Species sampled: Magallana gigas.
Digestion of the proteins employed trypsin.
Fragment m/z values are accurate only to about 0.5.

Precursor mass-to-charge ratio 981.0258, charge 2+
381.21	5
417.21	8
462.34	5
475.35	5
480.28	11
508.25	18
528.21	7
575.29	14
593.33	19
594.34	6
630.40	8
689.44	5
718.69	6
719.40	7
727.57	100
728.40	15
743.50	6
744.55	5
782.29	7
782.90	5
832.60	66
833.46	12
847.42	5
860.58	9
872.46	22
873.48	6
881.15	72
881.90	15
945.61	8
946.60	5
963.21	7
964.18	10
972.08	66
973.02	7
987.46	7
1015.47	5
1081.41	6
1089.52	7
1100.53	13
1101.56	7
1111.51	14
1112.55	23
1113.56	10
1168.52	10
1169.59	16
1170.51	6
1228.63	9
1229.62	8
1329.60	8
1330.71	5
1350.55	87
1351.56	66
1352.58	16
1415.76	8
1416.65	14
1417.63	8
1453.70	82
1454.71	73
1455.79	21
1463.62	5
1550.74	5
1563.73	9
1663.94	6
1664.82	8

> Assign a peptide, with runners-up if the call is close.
{"APEPIPQQIDEINVEIR": 0.90}

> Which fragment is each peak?
y3 at 417.21; y5 at 630.40; y6 at 743.50; y7 at 872.46; y8 at 987.46; y9 at 1100.53; y10 at 1228.63; y12 at 1453.70; y12++ at 727.57; y14 at 1663.94; y14++ at 832.60; y16++ at 945.61; b5 at 508.25; b10 at 1089.52; a5 at 480.28; prec-H2O++ at 972.08; y7 isotope at 873.48; y9 isotope at 1101.56; y10 isotope at 1229.62; y12 isotope at 1454.71